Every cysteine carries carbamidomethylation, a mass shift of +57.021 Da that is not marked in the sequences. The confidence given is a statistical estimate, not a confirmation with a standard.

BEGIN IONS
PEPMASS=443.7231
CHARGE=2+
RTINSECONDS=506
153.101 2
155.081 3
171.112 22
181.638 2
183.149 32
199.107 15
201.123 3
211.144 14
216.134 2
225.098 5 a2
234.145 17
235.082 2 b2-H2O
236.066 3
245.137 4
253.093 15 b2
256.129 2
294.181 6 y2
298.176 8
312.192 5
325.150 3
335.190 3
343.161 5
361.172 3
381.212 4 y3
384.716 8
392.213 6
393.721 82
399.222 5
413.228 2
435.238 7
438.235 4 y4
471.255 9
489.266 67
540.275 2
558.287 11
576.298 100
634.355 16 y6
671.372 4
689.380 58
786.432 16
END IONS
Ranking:
* DHPVGSFK - 0.75
* other - 0.25

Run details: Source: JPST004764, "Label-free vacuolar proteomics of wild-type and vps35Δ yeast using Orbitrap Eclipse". This one is from Saccharomyces cerevisiae. Sample conditions: strain: BY4741; material: isolated vacuoles; genotype: vps35 deletion; time: stationary phase. Protein digestion was performed with trypsin. The measurements used Orbitrap Eclipse as the mass spectrometer and HCD for fragmentation.